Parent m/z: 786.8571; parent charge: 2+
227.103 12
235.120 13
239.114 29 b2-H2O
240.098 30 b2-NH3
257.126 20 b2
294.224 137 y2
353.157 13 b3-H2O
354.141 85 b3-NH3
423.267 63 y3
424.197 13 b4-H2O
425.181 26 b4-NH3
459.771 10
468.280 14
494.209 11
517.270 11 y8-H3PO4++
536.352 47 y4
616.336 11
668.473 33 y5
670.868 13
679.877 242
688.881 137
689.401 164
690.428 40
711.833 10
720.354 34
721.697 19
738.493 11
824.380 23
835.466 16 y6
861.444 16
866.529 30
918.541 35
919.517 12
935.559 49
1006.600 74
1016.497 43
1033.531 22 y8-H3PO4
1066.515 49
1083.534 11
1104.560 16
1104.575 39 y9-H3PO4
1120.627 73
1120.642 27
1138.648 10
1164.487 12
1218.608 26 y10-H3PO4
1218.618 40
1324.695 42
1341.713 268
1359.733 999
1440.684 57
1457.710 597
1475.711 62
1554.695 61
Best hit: QQNAS[+79.9663]ES[+79.9663]K[+4.0251]LELR[+6.0201]
Reliability: secure
Alternative assignments: none close
Share of listed intensity explained: 15%
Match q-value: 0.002
Protein's organism: Homo sapiens
Measured neutral mass: 1571.700 Da

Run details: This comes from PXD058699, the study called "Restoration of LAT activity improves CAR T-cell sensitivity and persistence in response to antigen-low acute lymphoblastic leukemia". The biological material was derived from Homo sapiens. Proteins were digested with trypsin. Tandem mass spectra were obtained on Q Exactive HF-X. Peaks come from MaxQuant's processed lists, in which most multiply charged fragments are given as 1+.